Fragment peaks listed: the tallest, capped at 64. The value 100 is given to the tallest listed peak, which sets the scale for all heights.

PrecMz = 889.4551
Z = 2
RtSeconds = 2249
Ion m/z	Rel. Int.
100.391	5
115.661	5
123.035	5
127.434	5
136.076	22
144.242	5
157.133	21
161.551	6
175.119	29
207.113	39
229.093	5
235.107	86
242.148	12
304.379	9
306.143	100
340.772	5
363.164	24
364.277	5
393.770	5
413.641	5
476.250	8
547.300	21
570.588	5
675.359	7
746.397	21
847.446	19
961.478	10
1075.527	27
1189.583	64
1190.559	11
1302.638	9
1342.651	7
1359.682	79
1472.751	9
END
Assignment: AYAIGINNNTAQQIMR
Probability correct: 0.99
Modifications: none
Calculated monoisotopic mass: 1776.8941 Da
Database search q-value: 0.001
Precursor neutral mass: 1776.896 Da
Order not shown by the fragments: A1-Y2, I4-G5
Peak assignments:
- 175.12: y1 +R
- 547.30: y4 +QIM
- 675.36: y5 +Q
- 746.40: y6 +A
- 847.45: y7 +T
- 961.48: y8 +N
- 1075.53: y9 +N
- 1189.58: y10 +N
- 1302.64: y11 +I
- 235.11: b2 +AY
- 306.14: b3 +A
- 476.25: b5 +IG
- 1359.68: b13
- 1472.75: b14 +I
- 1342.65: b13-NH3
- 207.11: a2
- 229.09: internal-NN
- 242.15: internal-QI
- 136.08: Imm-Y

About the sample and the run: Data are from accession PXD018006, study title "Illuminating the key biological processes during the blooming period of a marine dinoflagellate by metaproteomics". The biological source of the sample is Prorocentrum donghaiense. Metaproteomic comparison of field-collected cells of the bloom-forming marine dinoflagellate Prorocentrum donghaiense at non-bloom, mid-bloom and late-bloom stages, asking how high biomass growth is sustained under low CO2 and inorganic nutrients. The deposited runs appear to be high-pH fractions of peptide samples. Conditions of this sample: material: cells (field phytoplankton); setting: coastal sea, dinoflagellate bloom area; extract: tryptic peptides, high-pH reversed-phase fraction. The peptides come from proteins digested with trypsin. Fragmentation by HCD; spectra measured on Q Exactive HF.